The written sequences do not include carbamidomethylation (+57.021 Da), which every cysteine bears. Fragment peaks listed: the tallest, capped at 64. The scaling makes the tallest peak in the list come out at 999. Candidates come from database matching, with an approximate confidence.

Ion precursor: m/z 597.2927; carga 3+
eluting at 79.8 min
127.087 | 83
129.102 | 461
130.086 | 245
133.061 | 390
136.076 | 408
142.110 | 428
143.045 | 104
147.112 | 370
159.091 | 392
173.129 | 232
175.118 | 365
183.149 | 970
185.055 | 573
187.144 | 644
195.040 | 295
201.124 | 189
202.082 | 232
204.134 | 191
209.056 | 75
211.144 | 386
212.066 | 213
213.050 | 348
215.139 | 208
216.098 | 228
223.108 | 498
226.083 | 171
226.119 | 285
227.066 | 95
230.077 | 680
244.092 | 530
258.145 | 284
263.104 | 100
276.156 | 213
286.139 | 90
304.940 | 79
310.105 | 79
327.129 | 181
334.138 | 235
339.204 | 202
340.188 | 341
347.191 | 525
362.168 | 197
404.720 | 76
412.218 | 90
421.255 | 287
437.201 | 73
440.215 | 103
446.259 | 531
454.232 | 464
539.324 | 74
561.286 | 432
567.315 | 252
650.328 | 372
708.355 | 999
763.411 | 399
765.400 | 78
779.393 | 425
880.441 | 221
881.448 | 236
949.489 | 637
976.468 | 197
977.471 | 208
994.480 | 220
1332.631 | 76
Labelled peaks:
147.112 y1 +K
276.156 y2 +E
347.191 y3 +A
446.259 y4 +V
561.286 y5 +D
708.355 y6 +F
779.393 y7 +A
880.441 y8 +T
994.480 y9 +N
230.077 b2 +DN
327.129 b3 +P
440.215 b4 +I
129.102 y1-H2O
130.086 y1-NH3
258.145 y2-H2O
976.468 y9-H2O
1332.631 y12-H2O
212.066 b2-H2O
213.050 b2-NH3
310.105 b3-NH3
202.082 a2
412.218 a4
286.139 internal DVA
334.138 internal AFD
340.188 internal PIE
362.168 internal FDV
454.232 internal NPIE
567.315 internal PIENL
881.448 y8 isotope
977.471 y9-H2O isotope
Proposed peptide: DNPIENLNTAFDVAEK [firm, 99%]
Molecular formula: C77H120N20O29
Error: +1.8 ppm
Cleavages seen: 12 of 15

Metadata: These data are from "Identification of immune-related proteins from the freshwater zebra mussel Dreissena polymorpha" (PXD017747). Source species: Dreissena polymorpha. Digestion protease: trypsin. Source instrument: Q Exactive HF.